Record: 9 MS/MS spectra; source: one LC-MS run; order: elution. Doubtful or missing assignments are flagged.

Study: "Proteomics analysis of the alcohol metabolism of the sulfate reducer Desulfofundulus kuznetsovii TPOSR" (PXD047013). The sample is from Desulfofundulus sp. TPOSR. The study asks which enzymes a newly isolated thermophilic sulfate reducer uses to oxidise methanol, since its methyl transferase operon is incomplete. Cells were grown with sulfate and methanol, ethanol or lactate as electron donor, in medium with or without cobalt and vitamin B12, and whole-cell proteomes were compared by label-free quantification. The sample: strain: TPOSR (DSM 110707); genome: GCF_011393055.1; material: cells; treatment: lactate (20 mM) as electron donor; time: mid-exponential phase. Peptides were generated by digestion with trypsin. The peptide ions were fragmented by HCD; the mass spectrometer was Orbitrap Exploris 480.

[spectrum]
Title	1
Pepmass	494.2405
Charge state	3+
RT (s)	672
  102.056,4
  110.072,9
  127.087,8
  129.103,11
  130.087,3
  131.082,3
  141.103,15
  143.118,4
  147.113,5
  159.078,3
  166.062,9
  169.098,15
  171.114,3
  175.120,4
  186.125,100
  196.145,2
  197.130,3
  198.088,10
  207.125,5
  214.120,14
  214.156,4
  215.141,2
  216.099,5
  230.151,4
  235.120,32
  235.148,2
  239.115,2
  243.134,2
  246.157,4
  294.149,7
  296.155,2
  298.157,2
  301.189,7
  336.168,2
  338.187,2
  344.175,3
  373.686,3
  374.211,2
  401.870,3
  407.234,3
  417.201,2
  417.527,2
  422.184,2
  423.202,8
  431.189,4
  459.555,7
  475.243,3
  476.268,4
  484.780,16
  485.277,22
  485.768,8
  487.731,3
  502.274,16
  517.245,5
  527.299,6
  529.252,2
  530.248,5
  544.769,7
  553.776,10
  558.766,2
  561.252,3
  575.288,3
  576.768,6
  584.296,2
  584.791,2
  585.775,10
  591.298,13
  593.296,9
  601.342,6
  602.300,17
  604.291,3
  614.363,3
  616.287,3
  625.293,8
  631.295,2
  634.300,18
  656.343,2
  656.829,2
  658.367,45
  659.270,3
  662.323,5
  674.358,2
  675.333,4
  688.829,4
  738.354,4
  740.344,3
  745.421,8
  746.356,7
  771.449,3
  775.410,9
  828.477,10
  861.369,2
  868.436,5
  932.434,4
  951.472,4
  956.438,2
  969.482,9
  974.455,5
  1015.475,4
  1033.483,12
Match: NVPHTGHEW[Oxidation]LM[Oxidation]K
Confidence: 70%
Precursor neutral mass: 1479.700 Da
Assigned peaks: imm. E = 102.056, imm. H = 110.072, y1-H2O = 129.103, y1-NH3 = 130.087, y1 = 147.113, a2 = 186.125, b2 = 214.120, y2-CH4SO = 230.151, y2 = 294.149, internal-PHT = 336.168, y3 = 407.234, y10^3+ = 423.202, y8^2+ = 517.245, internal-PHTGH = 530.248, y9-CH4SO^2+ = 553.776, y9-H2O^2+ = 576.768, y9^2+ = 585.775, y4-H2O = 591.298, y10-CH4SO^2+ = 602.300, y10-H2O^2+ = 625.293, y10^2+ = 634.300, y5-CH4SO = 674.358, y5 = 738.354, y7-CH4SO = 868.436, y7 = 932.434, y8-CH4SO = 969.482, y8-H2O = 1015.475, y8 = 1033.483

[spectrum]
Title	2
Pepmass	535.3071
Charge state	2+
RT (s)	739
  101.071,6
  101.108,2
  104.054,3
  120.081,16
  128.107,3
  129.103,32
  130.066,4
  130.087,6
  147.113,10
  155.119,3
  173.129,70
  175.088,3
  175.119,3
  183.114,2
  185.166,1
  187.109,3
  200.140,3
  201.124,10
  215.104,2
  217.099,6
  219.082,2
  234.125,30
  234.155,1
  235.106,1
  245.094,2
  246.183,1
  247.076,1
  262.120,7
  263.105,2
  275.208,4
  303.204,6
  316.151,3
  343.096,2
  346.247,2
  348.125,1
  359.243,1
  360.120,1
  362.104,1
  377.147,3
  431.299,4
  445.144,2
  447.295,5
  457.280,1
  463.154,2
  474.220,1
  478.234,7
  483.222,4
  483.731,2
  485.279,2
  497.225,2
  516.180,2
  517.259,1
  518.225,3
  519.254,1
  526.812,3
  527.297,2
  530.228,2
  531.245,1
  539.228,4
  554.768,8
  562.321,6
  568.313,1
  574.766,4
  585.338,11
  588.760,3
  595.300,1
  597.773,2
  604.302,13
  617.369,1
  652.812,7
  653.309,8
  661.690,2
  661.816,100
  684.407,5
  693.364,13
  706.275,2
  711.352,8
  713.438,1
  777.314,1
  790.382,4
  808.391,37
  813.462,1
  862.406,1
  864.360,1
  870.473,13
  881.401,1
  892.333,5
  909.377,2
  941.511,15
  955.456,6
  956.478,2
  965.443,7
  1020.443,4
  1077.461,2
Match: KAGEVPEAIR
Confidence: 90%
Elemental formula: C46H80N14O15 | Error: +6.4 ppm | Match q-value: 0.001 | Precursor neutral mass: 1068.600 Da | Peptide ends: one end was not made by the enzyme
Assigned peaks: a1 = 101.108, y1 = 175.119, b2-NH3 = 183.114, b2 = 200.140, y3 = 359.243, a5 = 457.280, b5 = 485.279, y5-NH3 = 568.313, y5 = 585.338, y6 = 684.407, b7-H2O = 693.364, y8 = 870.473, y9 = 941.511

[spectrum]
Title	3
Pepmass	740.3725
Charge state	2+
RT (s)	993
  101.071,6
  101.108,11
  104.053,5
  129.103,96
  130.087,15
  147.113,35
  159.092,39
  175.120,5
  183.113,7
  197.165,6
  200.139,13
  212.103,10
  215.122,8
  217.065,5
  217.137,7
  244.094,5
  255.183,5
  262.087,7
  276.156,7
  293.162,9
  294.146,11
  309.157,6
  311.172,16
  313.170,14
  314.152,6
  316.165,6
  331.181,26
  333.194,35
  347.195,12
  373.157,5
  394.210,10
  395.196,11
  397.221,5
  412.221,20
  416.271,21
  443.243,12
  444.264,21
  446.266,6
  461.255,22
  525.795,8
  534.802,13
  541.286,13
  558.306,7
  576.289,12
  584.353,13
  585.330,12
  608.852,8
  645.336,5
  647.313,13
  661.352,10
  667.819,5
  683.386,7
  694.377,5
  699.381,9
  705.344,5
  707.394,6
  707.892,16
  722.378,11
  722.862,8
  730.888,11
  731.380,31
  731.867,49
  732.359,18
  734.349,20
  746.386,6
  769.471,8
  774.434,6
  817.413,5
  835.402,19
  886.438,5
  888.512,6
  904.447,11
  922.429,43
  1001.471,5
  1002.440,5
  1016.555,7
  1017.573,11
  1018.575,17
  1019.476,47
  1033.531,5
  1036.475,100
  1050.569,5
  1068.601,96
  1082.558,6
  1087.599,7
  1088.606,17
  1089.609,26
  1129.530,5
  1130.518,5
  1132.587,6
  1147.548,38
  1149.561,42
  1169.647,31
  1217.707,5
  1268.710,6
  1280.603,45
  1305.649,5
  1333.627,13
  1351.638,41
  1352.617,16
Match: KAMINSTSADQWK
Confidence: 99%
Elemental formula: C63H102N18O21S | Error: +7.9 ppm | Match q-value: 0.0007 | Precursor neutral mass: 1478.730 Da | Peptide ends: one end was not made by the enzyme
Assigned peaks: imm. Q = 101.071, a1 = 101.108, imm. M = 104.053, y1-H2O = 129.103, y1-NH3 = 130.087, y1 = 147.113, imm. W = 159.092, b2-NH3 = 183.113, b2 = 200.139, internal-DQ = 244.094, b3-H2O = 313.170, b3-NH3 = 314.152, y2-NH3 = 316.165, b3 = 331.181, y2 = 333.194, a4 = 416.271, y3-H2O = 443.243, b4 = 444.264, y3 = 461.255, b5-NH3 = 541.286, b5 = 558.306, y4 = 576.289, b6 = 645.336, y5 = 647.313, y12-NH3^2+ = 667.819, precursor-NH3^2+ = 731.867, y6 = 734.349, b7 = 746.386, y7 = 835.402, b9-H2O = 886.438, b9 = 904.447, y8 = 922.429, b10-H2O = 1001.471, b10-NH3 = 1002.440, b10 = 1019.476, y9 = 1036.475, b11-H2O = 1129.530, b11-NH3 = 1130.518, b11 = 1147.548, y10 = 1149.561, y11 = 1280.603, b12 = 1333.627, y12 = 1351.638

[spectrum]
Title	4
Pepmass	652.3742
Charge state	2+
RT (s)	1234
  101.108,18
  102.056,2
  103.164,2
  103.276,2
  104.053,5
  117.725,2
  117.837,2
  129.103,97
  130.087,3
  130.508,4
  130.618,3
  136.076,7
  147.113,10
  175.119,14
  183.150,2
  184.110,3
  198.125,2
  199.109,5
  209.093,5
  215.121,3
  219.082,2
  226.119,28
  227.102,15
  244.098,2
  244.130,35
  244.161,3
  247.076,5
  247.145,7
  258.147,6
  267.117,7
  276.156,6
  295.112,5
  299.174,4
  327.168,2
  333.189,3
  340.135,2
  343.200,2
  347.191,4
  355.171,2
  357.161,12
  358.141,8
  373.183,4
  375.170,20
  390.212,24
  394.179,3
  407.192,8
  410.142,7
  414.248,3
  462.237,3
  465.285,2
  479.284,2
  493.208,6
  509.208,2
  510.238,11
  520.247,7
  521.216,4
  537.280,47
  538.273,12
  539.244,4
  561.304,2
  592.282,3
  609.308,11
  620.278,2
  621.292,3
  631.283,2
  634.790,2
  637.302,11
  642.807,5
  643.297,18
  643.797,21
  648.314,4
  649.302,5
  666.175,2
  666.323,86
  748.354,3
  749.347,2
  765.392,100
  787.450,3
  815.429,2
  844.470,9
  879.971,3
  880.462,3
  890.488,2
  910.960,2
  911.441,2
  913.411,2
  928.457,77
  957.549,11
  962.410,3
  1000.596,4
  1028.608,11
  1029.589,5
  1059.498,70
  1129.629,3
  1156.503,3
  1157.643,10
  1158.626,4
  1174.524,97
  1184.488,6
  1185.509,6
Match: SAVRPYLGLAEK
Confidence: 75%
Precursor neutral mass: 1302.734 Da
Assigned peaks: imm. K = 101.108, imm. E = 102.056, y1-H2O = 129.103, y1-NH3 = 130.087, imm. Y = 136.076, y1 = 147.113, b3 = 258.147, y2 = 276.156, y3 = 347.191, b4 = 414.248, b9^2+ = 479.284, b7 = 787.450, b8 = 844.470, y8 = 890.488, b9 = 957.549, a10 = 1000.596, b10 = 1028.608, y9-NH3 = 1029.589, b11 = 1157.643

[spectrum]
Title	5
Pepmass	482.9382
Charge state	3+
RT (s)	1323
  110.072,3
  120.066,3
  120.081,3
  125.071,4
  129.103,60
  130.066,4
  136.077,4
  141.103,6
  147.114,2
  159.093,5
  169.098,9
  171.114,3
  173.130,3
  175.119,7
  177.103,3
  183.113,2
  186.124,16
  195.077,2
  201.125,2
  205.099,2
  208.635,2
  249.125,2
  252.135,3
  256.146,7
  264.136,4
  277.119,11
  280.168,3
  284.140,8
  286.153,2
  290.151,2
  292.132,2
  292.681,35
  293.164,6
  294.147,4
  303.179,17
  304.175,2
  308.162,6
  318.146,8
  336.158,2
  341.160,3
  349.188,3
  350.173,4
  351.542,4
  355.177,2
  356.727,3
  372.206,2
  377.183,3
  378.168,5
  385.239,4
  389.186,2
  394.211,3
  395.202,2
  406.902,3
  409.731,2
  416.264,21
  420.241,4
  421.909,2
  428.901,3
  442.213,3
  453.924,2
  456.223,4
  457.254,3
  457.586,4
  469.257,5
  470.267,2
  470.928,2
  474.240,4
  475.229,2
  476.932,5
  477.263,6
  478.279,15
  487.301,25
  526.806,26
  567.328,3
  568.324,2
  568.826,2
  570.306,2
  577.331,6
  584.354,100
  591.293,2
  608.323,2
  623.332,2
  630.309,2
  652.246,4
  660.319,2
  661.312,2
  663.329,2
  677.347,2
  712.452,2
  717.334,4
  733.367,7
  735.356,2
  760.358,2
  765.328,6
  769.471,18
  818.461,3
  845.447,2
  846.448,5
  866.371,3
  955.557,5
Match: N[Ammonia-loss]PVTPWGKPALGAR
Confidence: 70%
Precursor neutral mass: 1445.793 Da
Assigned peaks: internal-PA-CO = 141.103, imm. W = 159.093, internal-PA = 169.098, internal-LG = 171.114, internal-VT-CO = 173.130, y1 = 175.119, internal-VT-H2O = 183.113, internal-GK = 186.124, b2 = 195.077, internal-VT = 201.125, y4^2+ = 208.635, internal-PW-CO = 256.146, b3-NH3 = 277.119, internal-PW = 284.140, y3-NH3 = 286.153, y6^2+ = 292.681, b3 = 294.147, y3 = 303.179, internal-PWG = 341.160, y7^2+ = 356.727, internal-WGK = 372.206, b4-H2O = 377.183, b4-NH3 = 378.168, y8^2+ = 385.239, y4 = 416.264, internal-TPWG = 442.213, internal-PWGK = 469.257, b5-H2O = 474.240, precursor-H2O^3+ = 476.932, precursor-NH3^3+ = 477.263, y9^2+ = 478.279, y5 = 487.301, y10^2+ = 526.806, y6-NH3 = 567.328, y11-H2O^2+ = 568.324, y11-H2O^2+ 13C = 568.826, y11^2+ = 577.331, y6 = 584.354, b6-H2O = 660.319, y7 = 712.452, b7-H2O = 717.334, b7 = 735.356, y8 = 769.471, y9 = 955.557

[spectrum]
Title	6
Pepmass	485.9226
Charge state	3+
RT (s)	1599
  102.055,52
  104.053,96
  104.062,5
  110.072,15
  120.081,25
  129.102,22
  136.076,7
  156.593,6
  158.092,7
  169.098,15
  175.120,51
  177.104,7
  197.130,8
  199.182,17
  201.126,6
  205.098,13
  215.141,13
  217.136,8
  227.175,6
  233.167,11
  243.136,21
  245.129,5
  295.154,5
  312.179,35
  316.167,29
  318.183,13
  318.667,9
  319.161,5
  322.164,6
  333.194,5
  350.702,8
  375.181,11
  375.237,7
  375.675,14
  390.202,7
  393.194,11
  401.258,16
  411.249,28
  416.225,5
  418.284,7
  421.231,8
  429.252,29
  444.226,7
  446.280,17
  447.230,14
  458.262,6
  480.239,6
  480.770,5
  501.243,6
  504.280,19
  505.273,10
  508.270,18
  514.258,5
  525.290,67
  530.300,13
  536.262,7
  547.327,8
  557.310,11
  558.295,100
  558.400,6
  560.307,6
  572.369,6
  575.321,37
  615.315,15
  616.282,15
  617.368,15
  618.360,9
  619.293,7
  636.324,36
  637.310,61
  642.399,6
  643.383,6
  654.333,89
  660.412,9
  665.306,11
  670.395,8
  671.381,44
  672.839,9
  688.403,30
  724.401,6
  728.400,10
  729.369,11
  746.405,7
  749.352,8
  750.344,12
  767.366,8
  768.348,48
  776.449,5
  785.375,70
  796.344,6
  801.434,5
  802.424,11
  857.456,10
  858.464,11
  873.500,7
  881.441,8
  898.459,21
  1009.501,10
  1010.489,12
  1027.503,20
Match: no reliable match
Precursor neutral mass: 1454.746 Da

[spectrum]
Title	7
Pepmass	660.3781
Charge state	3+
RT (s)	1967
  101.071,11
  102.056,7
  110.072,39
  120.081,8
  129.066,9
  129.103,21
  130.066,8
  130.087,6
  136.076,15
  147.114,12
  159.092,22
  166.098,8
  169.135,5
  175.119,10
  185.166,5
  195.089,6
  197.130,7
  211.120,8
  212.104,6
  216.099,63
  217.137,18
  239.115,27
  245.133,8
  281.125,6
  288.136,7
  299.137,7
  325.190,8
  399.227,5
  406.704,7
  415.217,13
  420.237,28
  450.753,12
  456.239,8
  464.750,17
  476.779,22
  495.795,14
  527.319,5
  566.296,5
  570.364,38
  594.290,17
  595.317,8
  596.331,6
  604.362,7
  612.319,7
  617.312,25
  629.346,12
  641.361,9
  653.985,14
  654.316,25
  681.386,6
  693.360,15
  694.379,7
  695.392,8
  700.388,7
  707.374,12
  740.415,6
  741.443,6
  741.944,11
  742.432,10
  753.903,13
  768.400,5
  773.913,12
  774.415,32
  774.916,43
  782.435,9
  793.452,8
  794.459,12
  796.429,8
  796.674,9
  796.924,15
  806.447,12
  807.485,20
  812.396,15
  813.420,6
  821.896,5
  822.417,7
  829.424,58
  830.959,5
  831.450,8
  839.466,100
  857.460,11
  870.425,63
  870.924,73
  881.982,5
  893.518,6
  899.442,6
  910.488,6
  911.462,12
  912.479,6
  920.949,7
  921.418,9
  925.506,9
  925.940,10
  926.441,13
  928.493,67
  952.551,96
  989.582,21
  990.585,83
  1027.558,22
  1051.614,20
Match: WTNKVAEVVLGT[Dehydrated]EPNIVK
Confidence: 50%
Competing matches: WTNKVAEVVLGTE[Dehydrated]PNIVK (40%)
Precursor neutral mass: 1978.112 Da
Assigned peaks (best match): imm. E = 102.056, y1-H2O = 129.103, y1-NH3 = 130.087, y1 = 147.114, imm. W = 159.092, b2 = 288.136, internal-PNI = 325.190, internal-VAEV = 399.227, b7-NH3^2+ = 406.704, b7^2+ = 415.217, y8^2+ = 420.237, b8-NH3^2+ = 456.239, b8^2+ = 464.750, y9^2+ = 476.779, y5 = 570.364, b5-NH3 = 612.319, b5 = 629.346, b6 = 700.388, b14^2+ = 753.903, y7 = 782.435, b7-NH3 = 812.396, b7 = 829.424, y8 = 839.466, b8-H2O = 910.488, b8-NH3 = 911.462, b8 = 928.493, y9 = 952.551, b9 = 1027.558, y10 = 1051.614

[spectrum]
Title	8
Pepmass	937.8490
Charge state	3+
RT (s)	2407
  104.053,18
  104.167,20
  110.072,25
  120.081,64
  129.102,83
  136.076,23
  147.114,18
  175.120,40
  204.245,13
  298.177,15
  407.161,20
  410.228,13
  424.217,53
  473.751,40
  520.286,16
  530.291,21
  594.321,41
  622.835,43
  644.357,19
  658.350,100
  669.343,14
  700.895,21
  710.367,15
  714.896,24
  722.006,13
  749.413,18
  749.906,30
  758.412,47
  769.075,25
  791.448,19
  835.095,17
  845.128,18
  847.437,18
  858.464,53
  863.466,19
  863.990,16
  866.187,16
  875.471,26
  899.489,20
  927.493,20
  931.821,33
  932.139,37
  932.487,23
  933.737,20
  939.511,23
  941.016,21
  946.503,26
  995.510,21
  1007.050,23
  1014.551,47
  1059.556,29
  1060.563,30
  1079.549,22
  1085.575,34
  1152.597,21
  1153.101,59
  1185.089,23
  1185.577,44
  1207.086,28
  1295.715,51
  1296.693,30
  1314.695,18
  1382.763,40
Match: GYRGLYHVLQGAISPLAGVGPDDLTIK selected as M+1
Confidence: 99%
Elemental formula: C128H204N34O37 | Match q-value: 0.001 | Precursor neutral mass: 2810.525 Da (M+1 peak)
Assigned peaks: imm. H = 110.072, y1-H2O = 129.102, imm. Y = 136.076, y1 = 147.114, internal-ISP = 298.177, b7^2+ = 424.217, b8^2+ = 473.751, b9^2+ = 530.291, b10^2+ = 594.321, b11^2+ = 622.835, b12^2+ = 658.350, b6 = 710.367, b13^2+ = 714.896, b14-H2O^2+ = 749.413, b14-NH3^2+ = 749.906, b14^2+ = 758.412, b7 = 847.437, y8 = 858.464, b16^2+ = 863.466, b18^2+ = 927.493, precursor-NH3^3+ = 931.821, y9-H2O = 939.511, b8 = 946.503, y10 = 1014.551, b9 = 1059.556, b9 13C = 1060.563, y11 = 1085.575, y13 = 1295.715, y14 = 1382.763

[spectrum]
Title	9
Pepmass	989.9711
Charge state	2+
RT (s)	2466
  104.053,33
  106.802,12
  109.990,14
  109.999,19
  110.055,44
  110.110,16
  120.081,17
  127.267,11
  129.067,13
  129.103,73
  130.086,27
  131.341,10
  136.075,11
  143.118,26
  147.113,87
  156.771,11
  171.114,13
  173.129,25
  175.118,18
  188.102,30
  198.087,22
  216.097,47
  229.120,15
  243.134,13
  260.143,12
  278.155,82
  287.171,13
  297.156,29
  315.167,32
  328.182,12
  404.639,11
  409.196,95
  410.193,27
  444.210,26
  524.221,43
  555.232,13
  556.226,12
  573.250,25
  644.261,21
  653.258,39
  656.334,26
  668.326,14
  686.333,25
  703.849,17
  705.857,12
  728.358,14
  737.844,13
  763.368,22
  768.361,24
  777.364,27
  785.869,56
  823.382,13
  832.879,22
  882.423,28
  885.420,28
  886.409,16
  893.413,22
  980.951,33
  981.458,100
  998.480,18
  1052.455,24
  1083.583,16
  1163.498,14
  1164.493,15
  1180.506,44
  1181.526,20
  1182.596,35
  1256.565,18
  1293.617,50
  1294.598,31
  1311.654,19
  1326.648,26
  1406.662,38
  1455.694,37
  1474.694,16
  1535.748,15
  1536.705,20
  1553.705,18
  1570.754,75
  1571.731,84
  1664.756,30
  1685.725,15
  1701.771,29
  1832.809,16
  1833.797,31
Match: NTVEELIQRNEEDMMK
Confidence: 99%
Elemental formula: C80H135N23O31S2 | Error: +7.1 ppm | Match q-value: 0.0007 | Precursor neutral mass: 1977.928 Da | Peptide ends: one end was not made by the enzyme
Assigned peaks: imm. M = 104.053, y1-H2O = 129.103, y1-NH3 = 130.086, y1 = 147.113, a2 = 188.102, b2-H2O = 198.087, b2 = 216.097, internal-VE = 229.120, internal-EL = 243.134, y2-H2O = 260.143, y2 = 278.155, a3 = 287.171, b3-H2O = 297.156, b3 = 315.167, y3 = 409.196, b4 = 444.210, y4 = 524.221, b5-H2O = 555.232, b5-NH3 = 556.226, b5 = 573.250, y5 = 653.258, b6-H2O = 668.326, b6 = 686.333, y11^2+ = 703.849, b12^2+ = 728.358, y12^2+ = 768.361, b13-NH3^2+ = 777.364, b13^2+ = 785.869, y13^2+ = 832.879, y14^2+ = 882.423, precursor-H2O^2+ = 980.951, precursor-NH3^2+ = 981.458, y8 = 1052.455, b9 = 1083.583, y9-NH3 = 1163.498, y9-NH3 13C = 1164.493, y9 = 1180.506, y10 = 1293.617, b11 = 1326.648, y11 = 1406.662, b12 = 1455.694, y12 = 1535.748, b13-NH3 = 1553.705, b13 = 1570.754, y13 = 1664.756, b14 = 1701.771, b15 = 1832.809, b15 13C = 1833.797